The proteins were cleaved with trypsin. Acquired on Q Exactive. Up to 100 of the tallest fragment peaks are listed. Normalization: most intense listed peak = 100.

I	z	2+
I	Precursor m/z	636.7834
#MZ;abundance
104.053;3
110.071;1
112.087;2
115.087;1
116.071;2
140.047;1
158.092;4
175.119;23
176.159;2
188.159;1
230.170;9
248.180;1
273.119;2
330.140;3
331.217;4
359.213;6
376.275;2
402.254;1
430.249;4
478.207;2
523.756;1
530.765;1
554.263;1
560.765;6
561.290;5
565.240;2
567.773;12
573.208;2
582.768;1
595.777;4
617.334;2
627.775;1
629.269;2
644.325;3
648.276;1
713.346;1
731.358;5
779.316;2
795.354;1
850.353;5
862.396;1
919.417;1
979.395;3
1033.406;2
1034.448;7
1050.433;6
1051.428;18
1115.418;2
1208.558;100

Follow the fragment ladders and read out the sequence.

Neutral precursor mass: 1271.552 Da, from m/z 636.7834 at charge 2+.

y series, reading in from the C-terminus, initial value water plus a proton (19.018):
y1 175.119: +156.101 = R
y? 478.207: +303.088 = an unresolved gap
y? 565.240: +87.033 = S
From the final y ion to the whole peptide (MH+): 707.32 = an unresolved gap

b ions read from the N-terminal end; the starting point is a proton (1.007):
b1 359.213: +358.206 = E with the terminal +229.16
b2 430.249: +71.036 = A
b3 561.290: +131.041 = M
b5 795.354: +234.064 = possibly M(+15.99) + S (order not shown)

Joining the ladders at b 561.290 and y 565.240: 147.04 = M(+15.99)

These singly charged ions give only part of the sequence: [TMT6plex]-EAMM[Oxidation]S[303.088]R.

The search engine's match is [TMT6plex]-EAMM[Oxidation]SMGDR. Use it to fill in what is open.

303.088 Da is MGD, whose residues add up to 303.089.
The whole peptide comes to 1271.551 Da, against 1271.552 measured.

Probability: 0.95
Identified fragments:
y1	175.119
tag ion	230.170
b8-CH4SO	1034.448
b1	359.213
b3	561.290
y8-CH4SO	850.353
b5-CH4SO	731.358
y1-NH3	158.092
b2	430.249
a1	331.217
M immonium	104.053
y3-NH3	330.140
b4-CH4SO	644.325
R-NH3 immonium	112.087
y2-NH3	273.119
y5	565.240
y4	478.207
y7-CH4SO	779.316
b6-CH4SO	862.396
y6-CH4SO	648.276
b5	795.354
b7-CH4SO	919.417
a2	402.254
precursor-H2O++	627.775